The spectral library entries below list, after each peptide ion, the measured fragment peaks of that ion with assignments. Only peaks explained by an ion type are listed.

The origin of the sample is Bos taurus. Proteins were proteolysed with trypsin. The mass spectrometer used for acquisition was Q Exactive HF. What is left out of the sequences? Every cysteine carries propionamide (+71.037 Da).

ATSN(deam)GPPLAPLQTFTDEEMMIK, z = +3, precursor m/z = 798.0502
169.097 130 internal AP
173.092 283 b2
183.149 520 internal PL-28
211.144 389 internal PL
221.128 232 internal TF-28
242.113 211 b3-18
249.123 147 internal TF
260.088 127 internal SN(deam)G
260.197 258 y2
282.180 136 internal PLA
308.197 238 internal PPL
339.202 595 internal PLQ
379.233 308 internal PPLA
391.237 239 y3
410.240 192 internal APLQ
432.172 110 b5
440.248 109 internal PLQT
522.281 244 y4
614.262 311 y10-17^2+
651.319 223 y5
677.802 141 y11-18^2+
721.345 173 b8-18
739.361 319 b8
774.375 213 y21^3+
780.366 347 y6
782.870 113 y13-18^2+
783.374 219 y13-17^2+
791.867 139 y13^2+
810.399 681 b9
895.388 461 y7
971.984 127 y17-18^2+
972.486 236 y17-17^2+
980.984 146 y17^2+
996.435 999 y8
1143.511 528 y9
1244.552 712 y10
1354.583 107 y11-18
1355.586 141 y11-17
1372.607 186 y11
1564.731 115 y13-18
1565.727 154 y13-17
Match confidence: 0.95

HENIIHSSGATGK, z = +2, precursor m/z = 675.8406
110.071 999 Imm-H
129.102 154 y1-18
130.085 51 y1-17
147.113 99 y1
204.134 231 y2
239.114 261 a2
244.094 70 internal EN
249.098 197 b2-18
267.109 846 b2
305.182 225 y3
363.137 201 b3-18
372.688 65 b6^2+
381.151 225 b3
433.240 120 y5
466.238 153 a4
488.237 70 b9^2+
494.234 403 b4
520.271 138 y6
523.751 107 b10^2+
565.276 75 b11-18^2+
579.320 77 a5
589.297 60 y7-18
593.784 91 b12-18^2+
602.784 77 b12^2+
607.309 678 b5
666.832 299 prec-18^2+
726.356 99 b6-18
839.439 50 y9-18
857.449 313 y9
918.427 55 b8
970.528 151 y10
1046.500 73 b10
1066.558 51 y11-18
1084.574 421 y11
1213.617 186 y12
Match confidence: 0.99